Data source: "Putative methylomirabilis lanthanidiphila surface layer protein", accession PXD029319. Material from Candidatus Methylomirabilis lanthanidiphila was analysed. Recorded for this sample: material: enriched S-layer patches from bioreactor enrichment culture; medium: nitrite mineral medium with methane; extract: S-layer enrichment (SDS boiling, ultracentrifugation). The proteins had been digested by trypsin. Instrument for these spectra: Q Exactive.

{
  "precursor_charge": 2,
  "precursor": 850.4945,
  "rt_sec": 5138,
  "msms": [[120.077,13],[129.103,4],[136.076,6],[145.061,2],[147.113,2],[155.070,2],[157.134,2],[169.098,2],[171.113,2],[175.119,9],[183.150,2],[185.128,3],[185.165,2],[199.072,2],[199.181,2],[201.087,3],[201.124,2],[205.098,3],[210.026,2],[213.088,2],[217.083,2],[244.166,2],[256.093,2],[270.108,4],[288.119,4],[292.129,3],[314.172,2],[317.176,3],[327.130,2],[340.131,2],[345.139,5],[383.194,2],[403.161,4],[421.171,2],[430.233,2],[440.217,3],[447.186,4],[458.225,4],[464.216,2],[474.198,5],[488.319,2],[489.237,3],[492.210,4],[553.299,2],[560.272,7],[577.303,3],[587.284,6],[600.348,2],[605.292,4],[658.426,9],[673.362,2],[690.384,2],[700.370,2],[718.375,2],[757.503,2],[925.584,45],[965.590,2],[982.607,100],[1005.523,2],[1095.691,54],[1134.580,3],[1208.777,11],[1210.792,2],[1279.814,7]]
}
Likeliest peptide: FGSEALLGPAVGLSLIR
Confidence in the match: confident
Chemical formula: C78H130N20O22
Precursor mass error: +4.5 ppm
Matched intensity: 78%
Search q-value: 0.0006
Protein match: ABC transporter permease (MELA_00467, A0A564ZHG0)
Protein positions: 80-96
Taxon: Candidatus Methylomirabilis
Order not fixed by the main ion series: F1-G2, P9-V11, G12-L13, S14-I16
Identified fragments:
- 145.061: internal-GS
- 157.134: internal-AL-CO
- 169.098: internal-PA
- 171.113: internal-LG
- 175.119: y1
- 185.128: internal-AL
- 199.072: internal-SE-H2O
- 201.087: internal-EA
- 201.124: internal-LS
- 205.098: b2
- 217.083: internal-SE
- 270.108: internal-SEA-H2O
- 288.119: internal-SEA
- 292.129: b3
- 314.172: internal-EAL
- 345.139: internal-GSEA
- 403.161: b4-H2O
- 421.171: b4
- 464.216: a5
- 474.198: b5-H2O
- 488.319: y4
- 492.210: b5
- 577.303: a6
- 587.284: b6-H2O
- 605.292: b6
- 658.426: y6
- 690.384: a7
- 700.370: b7-H2O
- 718.375: b7
- 925.584: y9
- 982.607: y10
- 1095.691: y11
- 1208.777: y12
- 1279.814: y13